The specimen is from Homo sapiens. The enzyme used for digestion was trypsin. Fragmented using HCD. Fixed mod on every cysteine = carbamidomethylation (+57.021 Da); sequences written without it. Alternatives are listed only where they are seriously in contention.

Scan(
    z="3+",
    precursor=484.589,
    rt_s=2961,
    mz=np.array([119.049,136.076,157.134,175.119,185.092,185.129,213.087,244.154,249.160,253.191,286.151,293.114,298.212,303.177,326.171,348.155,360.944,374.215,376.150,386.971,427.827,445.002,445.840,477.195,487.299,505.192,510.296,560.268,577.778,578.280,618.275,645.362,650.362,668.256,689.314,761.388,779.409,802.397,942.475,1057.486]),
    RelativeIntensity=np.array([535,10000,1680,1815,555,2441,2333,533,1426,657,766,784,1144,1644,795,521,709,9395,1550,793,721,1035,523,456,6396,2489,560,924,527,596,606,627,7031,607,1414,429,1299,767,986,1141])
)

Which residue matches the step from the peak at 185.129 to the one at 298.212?
The peaks are 113.083 apart, matching leucine or isoleucine (L/I) with residue mass 113.084.

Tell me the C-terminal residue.
Residue: arginine (R).

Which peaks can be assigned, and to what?
136.076 [Y immonium], 157.134 [a2], 175.119 [y1], 185.092 [PD-CO internal], 185.129 [b2], 213.087 [PD internal], 244.154 [y4++], 286.151 [y2-NH3], 293.114 [YE internal], 298.212 [b3], 303.177 [y2], 326.171 [LPD internal], 374.215 [y3], 376.150 [PDY internal], 487.299 [y4], 505.192 [PDYE internal], 510.296 [b5], 577.778 [y9++], 578.280 [y9++ iso1], 650.362 [y5], 668.256 [PDYEY internal], 761.388 [y6-H2O], 779.409 [y6], 802.397 [b7], 942.475 [y7], 1057.486 [y8]

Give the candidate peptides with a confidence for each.
1. LALPDYEYLAQR	99%

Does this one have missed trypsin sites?
Zero missed sites.

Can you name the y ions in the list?
y1, y2, y3, y4, y5, y6, y7, y8 and y9.

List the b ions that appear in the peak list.
b2, b3, b5 and b7.